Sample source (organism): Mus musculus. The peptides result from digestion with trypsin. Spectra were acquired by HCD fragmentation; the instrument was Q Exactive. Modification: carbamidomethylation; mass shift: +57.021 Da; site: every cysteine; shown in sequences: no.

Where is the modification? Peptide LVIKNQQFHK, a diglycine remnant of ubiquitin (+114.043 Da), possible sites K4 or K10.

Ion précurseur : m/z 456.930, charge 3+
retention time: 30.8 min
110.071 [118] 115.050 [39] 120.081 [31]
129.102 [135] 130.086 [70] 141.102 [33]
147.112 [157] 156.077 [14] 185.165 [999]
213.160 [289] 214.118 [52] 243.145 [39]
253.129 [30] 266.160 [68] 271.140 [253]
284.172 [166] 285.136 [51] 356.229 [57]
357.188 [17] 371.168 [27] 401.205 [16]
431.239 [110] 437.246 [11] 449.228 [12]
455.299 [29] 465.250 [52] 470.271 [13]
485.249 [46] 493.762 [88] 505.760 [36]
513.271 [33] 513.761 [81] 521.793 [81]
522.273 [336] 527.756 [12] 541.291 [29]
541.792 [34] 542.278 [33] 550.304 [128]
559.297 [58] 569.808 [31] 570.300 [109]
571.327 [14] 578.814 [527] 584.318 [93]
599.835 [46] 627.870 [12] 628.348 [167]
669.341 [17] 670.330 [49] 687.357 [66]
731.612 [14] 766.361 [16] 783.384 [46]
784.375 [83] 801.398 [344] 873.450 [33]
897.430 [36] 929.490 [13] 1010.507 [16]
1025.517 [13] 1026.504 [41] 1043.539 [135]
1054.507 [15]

What is seen for y1 at 147.112, y2 at 284.172 and y3 at 431.239 fits K4 and does not fit K10. Localized to K4: LVIK[GG]NQQFHK.

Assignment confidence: 0.99
Annotated peaks:
mz,ion
147.112,y1
284.172,y2
431.239,y3
559.297,y4
687.357,y5
801.398,y6
401.205,y6++
1043.539,y7
522.273,y7++
578.814,y8++
628.348,y9++
213.160,b2
129.102,y1-H2O
130.086,y1-NH3
266.160,y2-H2O
541.291,y4-H2O
670.330,y5-NH3
784.375,y6-NH3
1026.504,y7-NH3
513.761,y7-NH3++
570.300,y8-NH3++
185.165,a2
285.136,int. FH
356.229,int. IK[GG]
357.188,int. K[GG]N
371.168,int. NQQ
455.299,int. VIK[GG]
470.271,int. IK[GG]N
485.249,int. K[GG]NQ
110.071,immonium H
120.081,immonium F